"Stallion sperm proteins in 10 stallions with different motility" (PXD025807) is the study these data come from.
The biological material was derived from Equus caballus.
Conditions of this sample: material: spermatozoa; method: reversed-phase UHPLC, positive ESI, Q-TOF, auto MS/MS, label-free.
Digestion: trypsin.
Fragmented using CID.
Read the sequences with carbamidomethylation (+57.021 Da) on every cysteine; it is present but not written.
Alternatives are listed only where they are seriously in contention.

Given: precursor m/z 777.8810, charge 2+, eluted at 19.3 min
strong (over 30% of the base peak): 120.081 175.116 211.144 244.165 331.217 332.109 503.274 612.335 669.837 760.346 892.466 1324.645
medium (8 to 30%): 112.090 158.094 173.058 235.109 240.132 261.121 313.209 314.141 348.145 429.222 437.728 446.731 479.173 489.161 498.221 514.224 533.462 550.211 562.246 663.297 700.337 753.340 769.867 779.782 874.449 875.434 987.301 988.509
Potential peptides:
* SEDFALPSYVDRR: 99%
Formula: C68H103N19O23
Calculated monoisotopic mass: 1553.7474 Da
Intensity explained: 66%
Bonds covered: 8 of 12
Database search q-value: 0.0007
Taxon: Equus caballus
Stretches of unproven order: S1-E2, S8-D11
Fragment annotation: imm(F) (120.081); y1-NH3+ (158.094); y1+ (175.116); int LP (211.144); y2-H2O+ (313.209); y2+ (331.217); b3+ (332.109); y3-NH3+ (429.222); y7-H2O++ (437.728); y7++ (446.731); b4+ (479.173); y8++ (503.274); b5+ (550.211); int PSYVD (562.246); y10++ (612.335); b6+ (663.297); y11++ (669.837); b7+ (760.346); y7-H2O+ (874.449); y7-NH3+ (875.434); y7+ (892.466); y8-NH3+ (988.509)